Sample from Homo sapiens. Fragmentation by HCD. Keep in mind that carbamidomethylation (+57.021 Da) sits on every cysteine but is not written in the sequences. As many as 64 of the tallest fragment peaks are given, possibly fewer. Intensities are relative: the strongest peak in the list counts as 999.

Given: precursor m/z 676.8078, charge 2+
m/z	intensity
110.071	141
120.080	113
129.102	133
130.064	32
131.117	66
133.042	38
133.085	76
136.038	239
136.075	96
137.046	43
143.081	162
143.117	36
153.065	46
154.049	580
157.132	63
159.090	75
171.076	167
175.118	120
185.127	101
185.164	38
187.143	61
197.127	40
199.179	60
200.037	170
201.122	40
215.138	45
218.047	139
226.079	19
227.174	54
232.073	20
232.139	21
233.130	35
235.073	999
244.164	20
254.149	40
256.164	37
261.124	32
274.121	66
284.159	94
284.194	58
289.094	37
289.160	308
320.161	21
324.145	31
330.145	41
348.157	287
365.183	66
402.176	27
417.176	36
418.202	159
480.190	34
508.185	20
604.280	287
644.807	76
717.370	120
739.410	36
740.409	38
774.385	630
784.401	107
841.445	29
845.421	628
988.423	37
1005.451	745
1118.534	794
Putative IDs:
#1 SM[Oxidation]LCAGLWEGGR (99%)
Chemical formula: C56H89N17O18S2
Theoretical neutral mass: 1351.6013 Da
Precursor mass error: -0.2 ppm
Matched intensity: 66%
Protein: Kallikrein-9 (KLK9, Q9UKQ9)
Residues: 186-197
Organism: Homo sapiens
Interpreted peaks: 133.042 [imm(C(cam))]; 159.090 [imm(W)]; 171.076 [b2-64]; 175.118 [y1]; 232.073 [internal CA]; 232.139 [y2]; 233.130 [internal M[Oxidation]L-28]; 235.073 [b2]; 261.124 [internal M[Oxidation]L]; 274.121 [internal LC]; 284.159 [b3-64]; 289.094 [internal CAG]; 289.160 [y3]; 320.161 [a3]; 330.145 [b3-18]; 348.157 [b3]; 402.176 [internal LCAG]; 418.202 [y4]; 480.190 [a4]; 508.185 [b4]; 604.280 [y5]; 644.807 [p-64^2]; 717.370 [y6]; 774.385 [y7]; 845.421 [y8]; 988.423 [y9-17]; 1005.451 [y9]; 1118.534 [y10]